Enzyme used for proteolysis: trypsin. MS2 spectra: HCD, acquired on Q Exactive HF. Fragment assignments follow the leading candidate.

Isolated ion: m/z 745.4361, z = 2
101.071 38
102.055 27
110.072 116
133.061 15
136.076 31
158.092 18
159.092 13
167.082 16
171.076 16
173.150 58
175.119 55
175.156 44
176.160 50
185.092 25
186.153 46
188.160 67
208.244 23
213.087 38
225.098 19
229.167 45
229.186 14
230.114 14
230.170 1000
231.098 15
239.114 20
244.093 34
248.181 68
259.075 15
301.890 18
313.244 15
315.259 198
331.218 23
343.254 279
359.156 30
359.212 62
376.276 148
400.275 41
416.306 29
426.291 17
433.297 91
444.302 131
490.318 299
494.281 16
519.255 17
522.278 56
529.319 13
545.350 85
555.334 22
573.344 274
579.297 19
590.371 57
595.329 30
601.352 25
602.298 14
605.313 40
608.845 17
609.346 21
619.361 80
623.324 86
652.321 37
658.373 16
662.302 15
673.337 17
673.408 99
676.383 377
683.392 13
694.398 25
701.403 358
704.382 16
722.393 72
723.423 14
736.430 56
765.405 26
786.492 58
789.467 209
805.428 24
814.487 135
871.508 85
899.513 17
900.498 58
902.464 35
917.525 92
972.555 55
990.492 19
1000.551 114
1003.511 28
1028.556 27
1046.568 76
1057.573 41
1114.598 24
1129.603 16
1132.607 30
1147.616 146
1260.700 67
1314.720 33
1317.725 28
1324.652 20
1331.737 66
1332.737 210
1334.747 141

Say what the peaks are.
y1 376.276
y2 433.297
y3 490.318
y4 619.361
y5 676.383
y6 789.467
y7 917.525
y8 1046.568
y9 1147.616
b1 343.254
b2 444.302
b3 573.344
b4 701.403
b5 814.487
b6 871.508
b7 1000.551
b8 1057.573
b9 1114.598
y4-H2O 601.352
y5-H2O 658.373
y7-H2O 899.513
y7-NH3 900.498
y8-H2O 1028.556
y9-H2O 1129.603
b2-H2O 426.291
b3-H2O 555.334
b4-H2O 683.392
a1 315.259
a2 416.306
a3 545.350
a4 673.408
a5 786.492
a7 972.555
prec-H2O 2+ 736.430
internal-TE-H2O 213.087
internal-TE 231.098
internal-GEG 244.093
internal-TEQ 359.156
Q immonium 101.071
E immonium 102.055
whole tag 230.170

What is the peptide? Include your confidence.
[+229.1629]-LTEQLGEGGK[+229.1629]
Posterior probability: 0.99
Could also be: n/a

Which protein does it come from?
Myosin-6 (Myh6, Q02566), residues 1514 to 1523.

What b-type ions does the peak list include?
b1, b2, b3, b4, b5, b6, b7, b8 and b9.

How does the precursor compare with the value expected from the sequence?
The computed m/z is 745.4350; the error is therefore +1.5 ppm.

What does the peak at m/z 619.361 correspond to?
The peak at m/z 619.361 is y4: the last 4 residues (EGGK), charge 1+.